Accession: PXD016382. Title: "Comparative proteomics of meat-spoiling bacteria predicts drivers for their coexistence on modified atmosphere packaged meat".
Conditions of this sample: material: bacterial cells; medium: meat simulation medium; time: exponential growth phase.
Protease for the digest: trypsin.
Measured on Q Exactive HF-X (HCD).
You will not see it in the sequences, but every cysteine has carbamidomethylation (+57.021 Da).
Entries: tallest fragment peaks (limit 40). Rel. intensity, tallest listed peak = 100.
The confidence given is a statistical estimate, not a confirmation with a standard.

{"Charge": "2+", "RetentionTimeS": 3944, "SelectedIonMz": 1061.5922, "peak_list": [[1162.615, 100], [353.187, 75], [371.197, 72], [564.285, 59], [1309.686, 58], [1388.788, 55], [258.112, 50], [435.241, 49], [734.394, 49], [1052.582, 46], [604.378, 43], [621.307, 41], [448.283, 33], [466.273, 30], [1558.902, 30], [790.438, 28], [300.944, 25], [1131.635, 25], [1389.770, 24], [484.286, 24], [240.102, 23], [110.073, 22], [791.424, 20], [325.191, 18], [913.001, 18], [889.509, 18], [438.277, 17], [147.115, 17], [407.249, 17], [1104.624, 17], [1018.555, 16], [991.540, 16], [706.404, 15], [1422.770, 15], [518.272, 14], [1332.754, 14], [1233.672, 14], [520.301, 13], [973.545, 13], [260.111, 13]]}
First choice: (fo)-VLGHEGIGTVIEVADGVTSLK 80%
What each peak is: 564.29 b5, 1388.79 y14, 435.24 b4, 734.39 b7, 1052.58 parent-18^2, 604.38 y6, 621.31 b6, 448.28 y4, 1558.90 y16, 790.44 y8, 1131.64 y11, 110.07 H immonium, 791.42 b8, 913.00 y18^2, 889.51 y9, 147.12 y1, 407.25 a4, 1104.62 b11, 1018.56 y10, 991.54 b10, 1233.67 b12